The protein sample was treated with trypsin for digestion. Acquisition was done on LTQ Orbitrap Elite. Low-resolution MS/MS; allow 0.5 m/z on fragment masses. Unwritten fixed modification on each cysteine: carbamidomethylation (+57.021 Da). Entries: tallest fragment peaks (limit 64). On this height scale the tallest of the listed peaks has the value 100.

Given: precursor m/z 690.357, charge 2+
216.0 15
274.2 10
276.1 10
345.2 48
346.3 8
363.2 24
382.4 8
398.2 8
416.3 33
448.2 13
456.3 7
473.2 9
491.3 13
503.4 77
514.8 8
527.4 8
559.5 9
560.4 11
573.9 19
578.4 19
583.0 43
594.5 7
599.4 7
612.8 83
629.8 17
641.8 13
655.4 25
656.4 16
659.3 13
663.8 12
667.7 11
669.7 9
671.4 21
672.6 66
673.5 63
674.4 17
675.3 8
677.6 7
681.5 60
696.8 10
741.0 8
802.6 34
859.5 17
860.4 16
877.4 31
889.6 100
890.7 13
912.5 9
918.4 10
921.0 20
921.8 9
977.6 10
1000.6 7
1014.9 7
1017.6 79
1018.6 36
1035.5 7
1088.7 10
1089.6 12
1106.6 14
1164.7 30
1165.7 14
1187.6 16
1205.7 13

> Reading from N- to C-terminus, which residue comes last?
Arginine [R].

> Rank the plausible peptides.
NTFQSLWSAAVR
Confidence: 0.99

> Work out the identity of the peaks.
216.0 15 b2
274.2 10 y2
276.1 10 ?
345.2 48 ?
346.3 8 ?
363.2 24 b3
382.4 8 ?
398.2 8 y4-H2O
416.3 33 y4
448.2 13 ?
456.3 7 ?
473.2 9 b4-H2O
491.3 13 b4
503.4 77 y5
514.8 8 ?
527.4 8 ?
559.5 9 ?
560.4 11 b5-H2O
573.9 19 ?
578.4 19 b5
583.0 43 y10^2+
594.5 7 ?
599.4 7 ?
612.8 83 ?
629.8 17 ?
641.8 13 ?
655.4 25 ?
656.4 16 ?
659.3 13 ?
663.8 12 ?
667.7 11 ?
669.7 9 ?
671.4 21 y6-H2O
672.6 66 ?
673.5 63 ?
674.4 17 ?
675.3 8 ?
677.6 7 ?
681.5 60 parent-H2O^2+
696.8 10 ?
741.0 8 ?
802.6 34 y7
859.5 17 b7-H2O
860.4 16 ?
877.4 31 b7
889.6 100 y8
890.7 13 y8 isotope
912.5 9 ?
918.4 10 ?
921.0 20 ?
921.8 9 ?
977.6 10 ?
1000.6 7 y9-NH3
1014.9 7 ?
1017.6 79 y9
1018.6 36 y9 isotope
1035.5 7 b9
1088.7 10 b10-H2O
1089.6 12 b10-NH3
1106.6 14 b10
1164.7 30 y10
1165.7 14 y10 isotope
1187.6 16 b11-H2O
1205.7 13 b11

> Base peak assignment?
Peak m/z 889.6 -> y8: the last 8 residues (SLWSAAVR), charge 1+.

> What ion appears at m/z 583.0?
m/z 583.0 = y10^2+; the last 10 residues (FQSLWSAAVR), charge 2+.

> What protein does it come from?
Uncharacterized protein (Tb11.01.3490, Q383B8), residues 210 to 221.

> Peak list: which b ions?
b2, b3, b4, b5, b7, b9, b10 and b11.